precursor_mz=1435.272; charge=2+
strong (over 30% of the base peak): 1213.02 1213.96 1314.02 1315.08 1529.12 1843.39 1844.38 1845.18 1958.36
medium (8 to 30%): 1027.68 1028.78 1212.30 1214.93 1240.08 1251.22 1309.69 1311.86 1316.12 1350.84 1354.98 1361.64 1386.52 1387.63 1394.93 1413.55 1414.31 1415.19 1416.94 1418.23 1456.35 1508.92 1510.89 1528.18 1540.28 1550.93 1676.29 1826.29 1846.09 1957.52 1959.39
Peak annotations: [(1213.02, "y12"), (1314.02, "y13 +T"), (1528.18, "y15 +DV"), (1843.39, "y18 +PAF"), (1957.52, "y19 +N"), (1027.68, "b10"), (1826.29, "b18 or y18-NH3"), (1028.78, "b10+i"), (1213.96, "y12+i"), (1315.08, "y13+i"), (1844.38, "y18+i")]
Leading candidate: VAAEGISVWNPAFDVTPAALISAIITDK, 90%
Modifications: none | Monoisotopic mass: 2868.5273 Da | Explained intensity: 47% | Backbone bonds with an ion: 5 of 27 | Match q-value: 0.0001 | Neutral mass: 2868.529 Da | Residues the ladder does not order: V1-W9, P11-F13, D14-V15, P17-K28

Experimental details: Organism(s): Selaginella moellendorffii. Conditions of this sample: run type: fraction series; material: green tissue; extract: native protein extract, size exclusion chromatography; fraction: SEC fraction 20. Digestion was done with trypsin. Acquisition instrument: Orbitrap Fusion Lumos. Fragments were measured at unit resolution, so match them within 0.5 m/z.